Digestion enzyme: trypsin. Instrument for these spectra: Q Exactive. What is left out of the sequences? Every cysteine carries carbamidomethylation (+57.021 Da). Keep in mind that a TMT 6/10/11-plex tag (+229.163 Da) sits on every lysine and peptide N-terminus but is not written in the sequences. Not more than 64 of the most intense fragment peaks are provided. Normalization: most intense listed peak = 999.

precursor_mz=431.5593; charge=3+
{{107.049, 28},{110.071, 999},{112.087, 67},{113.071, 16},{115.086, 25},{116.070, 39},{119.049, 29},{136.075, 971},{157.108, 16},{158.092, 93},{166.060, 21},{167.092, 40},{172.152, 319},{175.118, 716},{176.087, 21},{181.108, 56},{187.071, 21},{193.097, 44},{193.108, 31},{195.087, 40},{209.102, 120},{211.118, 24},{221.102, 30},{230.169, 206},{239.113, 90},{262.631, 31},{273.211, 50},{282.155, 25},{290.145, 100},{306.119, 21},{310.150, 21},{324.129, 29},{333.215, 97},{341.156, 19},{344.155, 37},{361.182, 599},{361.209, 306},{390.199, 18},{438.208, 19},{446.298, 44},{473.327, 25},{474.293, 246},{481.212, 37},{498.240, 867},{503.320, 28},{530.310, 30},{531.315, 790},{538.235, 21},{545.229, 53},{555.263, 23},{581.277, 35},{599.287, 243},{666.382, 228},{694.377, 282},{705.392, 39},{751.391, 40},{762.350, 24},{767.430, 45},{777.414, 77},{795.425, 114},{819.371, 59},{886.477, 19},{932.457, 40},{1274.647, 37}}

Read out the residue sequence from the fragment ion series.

The precursor ion (m/z 431.5593, charge 3+) has a neutral mass of 1291.656 Da.

The y ions, taken from the C-terminus, build up from water plus a proton (19.018):
y1 175.118: +156.100 = R
y2 290.145: +115.027 = D
y3 361.182: +71.037 = A
y4 498.240: +137.058 = H
y5 599.287: +101.047 = T
y6 762.350: +163.063 = Y
y7 819.371: +57.021 = G
y8 932.457: +113.086 = L/I
Subtract the last y ion from the whole peptide (MH+): 360.21 = M with the terminal +229.16

We read the b series from the N-terminus, starting from a proton (1.007):
b1 361.209: +360.202 = M with the terminal +229.16
b2 474.293: +113.084 = L/I
b3 531.315: +57.022 = G
b4 694.377: +163.062 = Y
b5 795.425: +101.048 = T

The spectrum is assigned to MLGYTHADR, calculated mass 1291.655 Da. The masses do not tell L from I, so that choice is not read from the ladders.

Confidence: very high
Marked peaks: {"110.07": "immonium H", "112.09": "immonium R-17", "136.08": "immonium Y", "157.11": "y1-18", "158.09": "y1-17", "175.12": "y1", "181.11": "internal-HA-28", "187.07": "internal-AD", "209.10": "internal-HA", "211.12": "internal-TH-28", "221.10": "internal-TH-18", "230.17": "tag ion", "239.11": "internal-TH", "290.15": "y2", "310.15": "internal-THA", "324.13": "internal-HAD", "333.22": "a1", "344.16": "y3-17", "361.18": "y3", "361.21": "b1", "446.30": "a2", "474.29": "b2", "481.21": "y4-17", "498.24": "y4", "503.32": "a3", "531.32": "b3", "581.28": "y5-18", "599.29": "y5", "666.38": "a4", "694.38": "b4", "762.35": "y6", "767.43": "a5", "777.41": "b5-18", "795.43": "b5", "819.37": "y7", "932.46": "y8"}